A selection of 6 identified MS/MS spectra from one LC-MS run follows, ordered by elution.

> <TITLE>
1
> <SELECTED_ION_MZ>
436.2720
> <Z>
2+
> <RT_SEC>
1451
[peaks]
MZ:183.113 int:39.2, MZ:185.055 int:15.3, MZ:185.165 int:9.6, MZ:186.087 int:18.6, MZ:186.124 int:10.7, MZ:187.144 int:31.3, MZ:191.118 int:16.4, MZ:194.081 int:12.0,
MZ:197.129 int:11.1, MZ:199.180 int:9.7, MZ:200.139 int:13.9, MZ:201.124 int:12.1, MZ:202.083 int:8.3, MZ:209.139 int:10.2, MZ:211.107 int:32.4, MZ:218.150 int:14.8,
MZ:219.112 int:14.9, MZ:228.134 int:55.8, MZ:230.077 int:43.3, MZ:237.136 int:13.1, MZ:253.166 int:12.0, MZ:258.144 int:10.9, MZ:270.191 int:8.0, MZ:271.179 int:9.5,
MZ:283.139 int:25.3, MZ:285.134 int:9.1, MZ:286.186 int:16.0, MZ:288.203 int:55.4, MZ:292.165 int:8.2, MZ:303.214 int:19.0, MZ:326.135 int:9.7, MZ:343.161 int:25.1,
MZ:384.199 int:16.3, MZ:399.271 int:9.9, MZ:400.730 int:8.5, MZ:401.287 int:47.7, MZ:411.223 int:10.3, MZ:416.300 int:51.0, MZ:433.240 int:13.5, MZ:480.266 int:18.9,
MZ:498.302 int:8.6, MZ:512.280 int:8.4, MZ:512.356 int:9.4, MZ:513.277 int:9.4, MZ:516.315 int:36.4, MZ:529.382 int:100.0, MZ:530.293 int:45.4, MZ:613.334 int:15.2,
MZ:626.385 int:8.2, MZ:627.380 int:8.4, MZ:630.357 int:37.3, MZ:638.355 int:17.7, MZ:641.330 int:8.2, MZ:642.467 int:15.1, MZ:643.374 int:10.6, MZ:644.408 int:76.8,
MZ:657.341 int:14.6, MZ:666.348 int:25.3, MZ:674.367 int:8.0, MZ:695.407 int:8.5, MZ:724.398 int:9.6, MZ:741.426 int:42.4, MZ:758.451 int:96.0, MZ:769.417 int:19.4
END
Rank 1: LNDLLRK, probability 0.99
Fragment matches:
a2 200.139
b2-NH3 211.107
b2 228.134
y2-NH3 286.186
y2 303.214
b3-NH3 326.135
b3 343.161
y3-NH3 399.271
y3 416.300
int. DLLR 498.302
y4-NH3 512.356
y4 529.382
y5-NH3 627.380
y5 644.408
y6-NH3 741.426
y6 758.451

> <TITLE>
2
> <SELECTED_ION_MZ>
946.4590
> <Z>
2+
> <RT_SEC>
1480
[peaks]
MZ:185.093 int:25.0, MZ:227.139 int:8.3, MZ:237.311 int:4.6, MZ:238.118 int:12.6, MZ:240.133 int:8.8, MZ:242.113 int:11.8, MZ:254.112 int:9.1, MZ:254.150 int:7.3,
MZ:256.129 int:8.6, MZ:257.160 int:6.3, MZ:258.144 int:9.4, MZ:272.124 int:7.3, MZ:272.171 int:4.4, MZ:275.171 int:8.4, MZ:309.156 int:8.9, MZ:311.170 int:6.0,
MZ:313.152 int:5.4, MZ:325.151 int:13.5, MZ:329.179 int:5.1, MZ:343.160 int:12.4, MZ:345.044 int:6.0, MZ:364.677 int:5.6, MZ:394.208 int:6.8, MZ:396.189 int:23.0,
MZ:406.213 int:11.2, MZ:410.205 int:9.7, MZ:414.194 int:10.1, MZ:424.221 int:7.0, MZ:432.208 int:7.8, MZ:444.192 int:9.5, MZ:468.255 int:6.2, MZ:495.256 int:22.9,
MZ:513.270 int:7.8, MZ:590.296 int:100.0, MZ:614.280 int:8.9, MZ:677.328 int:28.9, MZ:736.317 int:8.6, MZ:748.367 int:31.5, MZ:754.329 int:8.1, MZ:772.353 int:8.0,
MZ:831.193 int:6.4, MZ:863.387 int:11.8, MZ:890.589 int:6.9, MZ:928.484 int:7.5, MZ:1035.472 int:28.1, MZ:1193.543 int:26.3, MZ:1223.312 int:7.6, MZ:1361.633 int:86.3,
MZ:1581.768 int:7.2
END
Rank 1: VATTSAPASATADASPSMQK, probability 0.90
Fragment matches:
int. SP 185.093
int. SAP-H2O 238.118
int. APA 240.133
int. SPS-H2O 254.112
b3-H2O 254.150
int. SAP 256.129
y2-H2O 257.160
y2-NH3 258.144
int. SPS 272.124
y2 275.171
int. ASPS 343.160
y3 406.213
int. PSMQ 444.192
b6-H2O 513.270
y5 590.296
y6 677.328
y7 748.367
y8 863.387
y10 1035.472
y12 1193.543
y14 1361.633

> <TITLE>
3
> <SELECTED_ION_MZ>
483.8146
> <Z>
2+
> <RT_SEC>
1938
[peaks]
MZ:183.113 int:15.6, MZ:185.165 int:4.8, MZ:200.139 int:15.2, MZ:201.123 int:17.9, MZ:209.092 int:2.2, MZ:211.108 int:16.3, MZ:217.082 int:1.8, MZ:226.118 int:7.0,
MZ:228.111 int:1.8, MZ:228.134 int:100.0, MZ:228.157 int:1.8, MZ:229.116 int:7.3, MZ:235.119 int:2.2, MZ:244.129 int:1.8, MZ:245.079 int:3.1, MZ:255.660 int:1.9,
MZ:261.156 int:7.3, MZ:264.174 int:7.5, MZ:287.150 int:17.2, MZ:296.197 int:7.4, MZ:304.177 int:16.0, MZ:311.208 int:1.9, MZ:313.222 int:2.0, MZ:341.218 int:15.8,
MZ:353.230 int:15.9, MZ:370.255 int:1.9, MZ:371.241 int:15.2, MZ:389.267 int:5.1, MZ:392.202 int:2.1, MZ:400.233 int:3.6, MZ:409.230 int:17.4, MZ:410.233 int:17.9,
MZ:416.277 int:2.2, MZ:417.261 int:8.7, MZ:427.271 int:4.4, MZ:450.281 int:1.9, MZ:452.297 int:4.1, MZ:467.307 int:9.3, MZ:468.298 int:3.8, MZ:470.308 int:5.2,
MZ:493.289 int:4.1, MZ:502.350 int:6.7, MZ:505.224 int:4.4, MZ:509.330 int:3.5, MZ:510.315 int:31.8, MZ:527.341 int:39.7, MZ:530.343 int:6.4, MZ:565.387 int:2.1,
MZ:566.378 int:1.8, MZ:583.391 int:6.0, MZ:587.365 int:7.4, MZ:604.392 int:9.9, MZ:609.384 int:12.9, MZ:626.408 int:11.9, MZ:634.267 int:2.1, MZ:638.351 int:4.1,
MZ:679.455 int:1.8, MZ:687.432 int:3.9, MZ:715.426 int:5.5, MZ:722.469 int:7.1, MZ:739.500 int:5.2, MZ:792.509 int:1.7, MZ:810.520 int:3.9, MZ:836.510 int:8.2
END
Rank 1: LNIVPVRR, probability 0.99
Fragment matches:
a2 200.139
b2-NH3 211.108
b2 228.134
y4-NH3 2+ 255.660
y4 2+ 264.174
int. VPV 296.197
a3 313.222
b3 341.218
int. PVR 353.230
y7 2+ 427.271
int. VPVR 452.297
y4-H2O 509.330
y4-NH3 510.315
y4 527.341
y5-NH3 609.384
y5 626.408
y6-NH3 722.469
y6 739.500
b7 792.509
y7-NH3 836.510
Further peaks fit a co-eluting peptide: FRIIGQTEDENK (3+, m/z 483.92): y2 261.156, b2 304.177, b3 417.261, y4 505.224, b4 530.343, b5 587.365, y5 634.267, b6 715.426

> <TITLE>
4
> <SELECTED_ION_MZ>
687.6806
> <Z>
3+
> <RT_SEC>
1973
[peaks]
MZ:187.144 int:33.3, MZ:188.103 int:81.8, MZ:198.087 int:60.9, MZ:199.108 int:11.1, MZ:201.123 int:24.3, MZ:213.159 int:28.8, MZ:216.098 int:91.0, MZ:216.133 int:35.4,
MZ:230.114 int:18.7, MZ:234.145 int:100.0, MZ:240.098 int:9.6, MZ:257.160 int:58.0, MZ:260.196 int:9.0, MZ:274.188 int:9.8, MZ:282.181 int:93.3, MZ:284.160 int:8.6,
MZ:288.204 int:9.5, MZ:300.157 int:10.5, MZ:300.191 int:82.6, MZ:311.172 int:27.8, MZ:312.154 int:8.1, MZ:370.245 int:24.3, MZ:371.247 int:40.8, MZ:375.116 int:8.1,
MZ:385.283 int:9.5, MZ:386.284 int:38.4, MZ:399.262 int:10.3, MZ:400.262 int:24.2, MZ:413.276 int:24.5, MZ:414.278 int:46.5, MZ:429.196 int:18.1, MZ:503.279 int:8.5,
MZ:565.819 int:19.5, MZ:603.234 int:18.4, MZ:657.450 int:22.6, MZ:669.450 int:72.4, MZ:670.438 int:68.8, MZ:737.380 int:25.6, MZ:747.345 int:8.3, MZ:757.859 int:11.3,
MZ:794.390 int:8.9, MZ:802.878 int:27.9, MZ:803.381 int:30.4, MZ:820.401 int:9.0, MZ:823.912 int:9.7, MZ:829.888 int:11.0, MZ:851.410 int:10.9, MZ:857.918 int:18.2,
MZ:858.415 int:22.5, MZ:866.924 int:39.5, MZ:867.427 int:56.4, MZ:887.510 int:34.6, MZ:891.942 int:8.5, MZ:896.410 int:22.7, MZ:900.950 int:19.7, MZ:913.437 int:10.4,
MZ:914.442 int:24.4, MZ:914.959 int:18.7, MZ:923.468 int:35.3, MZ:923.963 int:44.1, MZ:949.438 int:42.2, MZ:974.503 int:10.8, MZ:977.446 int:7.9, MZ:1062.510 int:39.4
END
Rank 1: NTISGDDLDRDRVEAAVSK, probability 0.90
Fragment matches:
a2 188.103
b2-H2O 198.087
b2 216.098
y2-H2O 216.133
y2 234.145
int. VEA 300.157
b3-H2O 311.172
b3-NH3 312.154
int. SGDD 375.116
y10 2+ 565.819
y13 2+ 737.380
y16-H2O 2+ 857.918
y16-NH3 2+ 858.415
y16 2+ 866.924
y16 2+ 13C 867.427
b17 2+ 914.442
y17-NH3 2+ 914.959
y17 2+ 923.468
y17 2+ 13C 923.963
b18-NH3 2+ 949.438

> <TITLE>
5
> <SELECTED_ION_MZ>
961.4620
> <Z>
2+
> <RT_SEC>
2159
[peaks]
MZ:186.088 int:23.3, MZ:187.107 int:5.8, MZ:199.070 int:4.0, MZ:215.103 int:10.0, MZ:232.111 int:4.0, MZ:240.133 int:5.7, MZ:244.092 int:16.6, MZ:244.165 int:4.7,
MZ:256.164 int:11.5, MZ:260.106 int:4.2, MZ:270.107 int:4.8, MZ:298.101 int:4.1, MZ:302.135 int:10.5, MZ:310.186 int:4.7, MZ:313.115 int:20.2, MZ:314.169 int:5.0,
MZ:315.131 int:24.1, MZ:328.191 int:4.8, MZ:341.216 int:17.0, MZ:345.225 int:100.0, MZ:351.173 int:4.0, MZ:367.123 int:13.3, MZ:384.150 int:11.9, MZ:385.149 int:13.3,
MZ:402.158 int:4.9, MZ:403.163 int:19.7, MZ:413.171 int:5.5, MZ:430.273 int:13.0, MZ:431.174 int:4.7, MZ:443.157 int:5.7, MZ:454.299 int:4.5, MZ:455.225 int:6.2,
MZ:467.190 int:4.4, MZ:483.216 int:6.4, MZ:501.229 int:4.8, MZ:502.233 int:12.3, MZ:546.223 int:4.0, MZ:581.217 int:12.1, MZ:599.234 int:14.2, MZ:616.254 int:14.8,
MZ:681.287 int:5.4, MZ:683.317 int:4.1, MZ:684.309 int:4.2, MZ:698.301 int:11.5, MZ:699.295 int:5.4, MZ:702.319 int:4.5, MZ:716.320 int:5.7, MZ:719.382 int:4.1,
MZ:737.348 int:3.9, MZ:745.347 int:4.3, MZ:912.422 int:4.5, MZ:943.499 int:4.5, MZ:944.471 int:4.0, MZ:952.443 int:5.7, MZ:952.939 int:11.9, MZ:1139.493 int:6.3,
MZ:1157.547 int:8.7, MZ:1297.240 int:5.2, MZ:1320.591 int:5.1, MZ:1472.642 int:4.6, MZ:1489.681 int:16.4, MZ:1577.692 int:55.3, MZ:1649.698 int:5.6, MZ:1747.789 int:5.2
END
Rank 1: GVVC[+57.0215]PNREC[+57.0215]IYNDGLR, probability 0.90
Fragment matches:
b3 256.164
y3-NH3 328.191
y3 345.225
int. EC[+57.0215]I-H2O 385.149
int. EC[+57.0215]I 403.163
y6 737.348
y12-NH3 2+ 745.347
b8 912.422
parent-H2O 2+ 952.443
parent-NH3 2+ 952.939
y9 1139.493
y12-NH3 1489.681
b13 1577.692
y13-NH3 1649.698
b15 1747.789

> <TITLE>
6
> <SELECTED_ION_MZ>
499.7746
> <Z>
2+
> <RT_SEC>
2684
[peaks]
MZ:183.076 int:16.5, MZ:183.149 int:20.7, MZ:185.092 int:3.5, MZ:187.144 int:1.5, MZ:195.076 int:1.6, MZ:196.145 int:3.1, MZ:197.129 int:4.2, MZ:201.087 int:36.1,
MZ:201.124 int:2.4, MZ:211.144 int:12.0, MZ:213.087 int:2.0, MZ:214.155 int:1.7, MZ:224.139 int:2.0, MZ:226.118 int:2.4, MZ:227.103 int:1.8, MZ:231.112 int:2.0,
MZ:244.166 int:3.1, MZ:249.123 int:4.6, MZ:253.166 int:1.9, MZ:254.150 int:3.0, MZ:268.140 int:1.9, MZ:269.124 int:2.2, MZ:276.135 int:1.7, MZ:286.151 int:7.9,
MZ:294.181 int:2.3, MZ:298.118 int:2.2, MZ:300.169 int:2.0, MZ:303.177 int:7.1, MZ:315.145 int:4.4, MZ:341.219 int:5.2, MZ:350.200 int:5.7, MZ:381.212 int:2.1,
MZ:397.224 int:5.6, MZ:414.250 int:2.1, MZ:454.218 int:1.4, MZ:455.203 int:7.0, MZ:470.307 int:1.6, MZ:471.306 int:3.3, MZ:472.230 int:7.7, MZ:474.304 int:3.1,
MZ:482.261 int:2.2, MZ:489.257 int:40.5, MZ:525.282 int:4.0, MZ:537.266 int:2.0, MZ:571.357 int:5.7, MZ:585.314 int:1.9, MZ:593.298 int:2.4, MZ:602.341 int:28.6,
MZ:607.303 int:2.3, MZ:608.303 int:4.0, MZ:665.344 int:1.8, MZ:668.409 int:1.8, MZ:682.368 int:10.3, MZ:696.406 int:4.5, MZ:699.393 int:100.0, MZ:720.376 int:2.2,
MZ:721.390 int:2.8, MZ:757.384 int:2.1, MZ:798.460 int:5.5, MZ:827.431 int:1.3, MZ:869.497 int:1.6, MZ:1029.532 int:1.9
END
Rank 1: EAVPLWQR, probability 0.99
Fragment matches:
b2-H2O 183.076
int. PL-CO 183.149
int. VP 197.129
b2 201.087
int. PL 211.144
y2-NH3 286.151
int. LW 300.169
y2 303.177
int. WQ 315.145
y5 2+ 350.200
int. PLW 397.224
y3-NH3 472.230
y3 489.257
int. PLWQ 525.282
y4-NH3 585.314
y4 602.341
y5-NH3 682.368
y5 699.393
y6 798.460
y7 869.497

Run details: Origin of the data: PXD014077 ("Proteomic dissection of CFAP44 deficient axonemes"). Biological source: Leishmania mexicana MHOM/GT/2001/U1103. Experimental condition: strain: MHOM/GT/2001/U1103 Cas9 T7; material: flagellar skeletons (axonemes) of promastigotes; genotype: parental (Cas9 T7); extract: detergent- and salt-insoluble flagellar skeleton fraction. Digestion: trypsin. Setup: Q Exactive, HCD.